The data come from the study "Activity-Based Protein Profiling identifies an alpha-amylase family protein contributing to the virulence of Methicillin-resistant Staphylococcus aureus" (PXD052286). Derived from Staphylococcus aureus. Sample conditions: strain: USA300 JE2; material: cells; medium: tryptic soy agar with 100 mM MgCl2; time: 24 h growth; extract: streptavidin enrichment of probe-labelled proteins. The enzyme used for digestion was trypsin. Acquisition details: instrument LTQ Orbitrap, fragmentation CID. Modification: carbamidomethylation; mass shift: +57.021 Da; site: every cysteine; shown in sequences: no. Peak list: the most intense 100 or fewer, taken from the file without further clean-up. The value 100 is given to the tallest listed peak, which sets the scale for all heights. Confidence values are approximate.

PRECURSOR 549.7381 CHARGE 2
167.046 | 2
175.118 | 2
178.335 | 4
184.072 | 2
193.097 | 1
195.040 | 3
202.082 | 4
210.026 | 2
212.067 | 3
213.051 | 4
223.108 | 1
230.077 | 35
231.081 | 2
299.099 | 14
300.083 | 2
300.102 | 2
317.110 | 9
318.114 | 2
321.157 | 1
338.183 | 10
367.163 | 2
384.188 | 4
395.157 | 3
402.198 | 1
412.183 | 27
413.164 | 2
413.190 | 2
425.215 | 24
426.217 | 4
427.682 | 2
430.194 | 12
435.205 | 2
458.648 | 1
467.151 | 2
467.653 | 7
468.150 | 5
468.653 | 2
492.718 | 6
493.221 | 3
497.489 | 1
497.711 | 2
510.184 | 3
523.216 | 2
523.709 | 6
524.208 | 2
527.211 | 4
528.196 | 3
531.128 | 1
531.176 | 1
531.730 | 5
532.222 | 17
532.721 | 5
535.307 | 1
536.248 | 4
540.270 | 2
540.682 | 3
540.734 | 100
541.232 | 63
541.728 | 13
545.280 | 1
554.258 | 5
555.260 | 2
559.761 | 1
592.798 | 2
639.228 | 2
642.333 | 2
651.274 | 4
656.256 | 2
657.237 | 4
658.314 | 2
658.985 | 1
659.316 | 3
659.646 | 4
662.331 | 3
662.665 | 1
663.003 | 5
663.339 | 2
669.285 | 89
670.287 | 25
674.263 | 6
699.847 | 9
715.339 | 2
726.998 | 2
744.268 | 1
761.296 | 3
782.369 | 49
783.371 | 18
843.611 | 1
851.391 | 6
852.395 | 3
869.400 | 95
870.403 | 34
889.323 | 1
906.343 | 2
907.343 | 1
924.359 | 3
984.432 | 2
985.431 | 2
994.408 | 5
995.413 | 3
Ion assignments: 175.118: y1 +R, 338.183: y2 +Y, 425.215: y3 +S, 554.258: y4 +E, 669.285: y5 +D, 782.369: y6 +L, 869.400: y7 +S, 435.205: y7++, 984.432: y8 +D, 492.718: y8++, 230.077: b2 +ND, 317.110: b3 +S, 430.194: b4 +L, 674.263: b6 +DE, 761.296: b7 +S, 924.359: b8 +Y, 321.157: y2-NH3, 536.248: y4-H2O, 651.274: y5-H2O, 851.391: y7-H2O, 212.067: b2-H2O, 213.051: b2-NH3, 299.099: b3-H2O, 300.083: b3-NH3, 412.183: b4-H2O, 413.164: b4-NH3, 527.211: b5-H2O, 528.196: b5-NH3, 656.256: b6-H2O, 657.237: b6-NH3, 744.268: b7-NH3, 906.343: b8-H2O, 202.082: a2, 402.198: a4, 540.734: parent-H2O++, 231.081: b2 iso1, 300.102: b3-H2O iso1, 318.114: b3 iso1, 413.190: b4-H2O iso1, 426.217: y3 iso1, 493.221: y8++ iso1, 541.232: parent-H2O++ iso1, 555.260: y4 iso1, 670.287: y5 iso1, 783.371: y6 iso1, 852.395: y7-H2O iso1, 870.403: y7 iso1, 907.343: b8-H2O iso1, 985.431: y8 iso1
Candidates, best first:
1. NDSLDESYR - 99%
Calculated mass: 1097.4625 Da; Precursor mass error: -0.8 ppm; Backbone bonds with an ion: 8 of 8; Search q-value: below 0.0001; Source protein: Bifunctional purine biosynthesis protein PurH (purH, P67543); Position in protein: 158-166; Taxon: Staphylococcus aureus; Residues whose order the peaks leave open: none